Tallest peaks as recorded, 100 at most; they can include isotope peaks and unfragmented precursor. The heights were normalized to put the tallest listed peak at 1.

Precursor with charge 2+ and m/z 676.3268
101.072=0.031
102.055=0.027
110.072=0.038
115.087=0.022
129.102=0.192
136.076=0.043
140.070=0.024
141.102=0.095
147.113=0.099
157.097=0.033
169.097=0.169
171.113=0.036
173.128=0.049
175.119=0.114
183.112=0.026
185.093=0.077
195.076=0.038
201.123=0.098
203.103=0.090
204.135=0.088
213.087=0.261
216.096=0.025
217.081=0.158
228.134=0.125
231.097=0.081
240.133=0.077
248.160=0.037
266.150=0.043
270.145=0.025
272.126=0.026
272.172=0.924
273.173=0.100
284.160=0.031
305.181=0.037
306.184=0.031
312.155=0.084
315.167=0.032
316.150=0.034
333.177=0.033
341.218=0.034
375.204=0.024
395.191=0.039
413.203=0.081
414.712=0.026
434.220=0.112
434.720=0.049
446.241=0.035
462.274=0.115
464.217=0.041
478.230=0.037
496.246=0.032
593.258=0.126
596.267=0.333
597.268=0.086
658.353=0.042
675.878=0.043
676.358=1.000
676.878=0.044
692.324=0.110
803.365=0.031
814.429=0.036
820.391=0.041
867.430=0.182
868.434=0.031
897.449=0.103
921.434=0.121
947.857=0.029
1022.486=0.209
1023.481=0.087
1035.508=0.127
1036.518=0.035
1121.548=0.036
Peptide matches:
1. ETVTTQVEMEGK, probability 99%
Modified residues: none; Bond coverage: 10 of 11; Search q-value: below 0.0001; Protein: Elongation factor G 2 (fusA2, Q1D777); Residues: 489-500; Neutral mass: 1350.639 Da; Residues the ladder does not order: E1-T2
Annotated peaks:
  101.072 imm. Q
  102.055 a1
  129.102 y1-18
  147.113 y1
  203.103 a2
  204.135 y2
  213.087 b2-18
  231.097 b2
  312.155 b3-18
  315.167 y3-18
  316.150 y3-17
  333.177 y3
  413.203 b4-18
  464.217 y4
  593.258 y5
  692.324 y6
  803.365 y7-17
  820.391 y7
  921.434 y8
  1022.486 y9
  1023.481 y9 M+1
  1121.548 y10

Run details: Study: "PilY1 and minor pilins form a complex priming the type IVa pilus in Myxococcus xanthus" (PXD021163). Species sampled: Myxococcus xanthus DK 1622. Sample details: strain: DK1622 derivative. Protease: trypsin. The data come from Q Exactive.